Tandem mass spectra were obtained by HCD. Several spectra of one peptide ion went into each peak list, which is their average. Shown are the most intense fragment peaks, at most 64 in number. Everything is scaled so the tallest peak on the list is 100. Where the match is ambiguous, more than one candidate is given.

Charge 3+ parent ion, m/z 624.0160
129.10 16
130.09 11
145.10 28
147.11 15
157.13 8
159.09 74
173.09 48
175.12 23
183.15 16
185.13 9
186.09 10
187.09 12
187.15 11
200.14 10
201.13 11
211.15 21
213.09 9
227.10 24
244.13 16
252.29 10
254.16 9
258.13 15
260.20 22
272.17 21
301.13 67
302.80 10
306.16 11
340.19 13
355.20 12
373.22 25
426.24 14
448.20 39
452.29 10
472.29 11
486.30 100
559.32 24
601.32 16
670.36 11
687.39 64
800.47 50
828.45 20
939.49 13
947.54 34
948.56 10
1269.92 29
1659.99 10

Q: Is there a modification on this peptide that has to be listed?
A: No, nothing to report.

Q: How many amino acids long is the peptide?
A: Residues: 16.

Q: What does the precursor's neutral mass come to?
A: The neutral mass is 1869.026 Da, from (m/z − 1.00728) × 3.

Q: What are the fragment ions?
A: immonium W (159.09), y1 (175.12), b2 (227.10), y2-H2O (254.16), y2 (272.17), y3 (373.22), y4 (472.29), y5 (559.32), y6-NH3 (670.36), y6 (687.39), y7 (800.47), y8 (947.54)

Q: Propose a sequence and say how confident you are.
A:
1) PEAIVRAWFIQSVTPR (98%)

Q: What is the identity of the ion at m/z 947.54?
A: The peak at m/z 947.54 belongs to y8, i.e. the last 8 residues (FIQSVTPR), charge 1+.

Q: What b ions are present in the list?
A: b2.

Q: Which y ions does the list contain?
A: y1, y2, y3, y4, y5, y6, y7 and y8.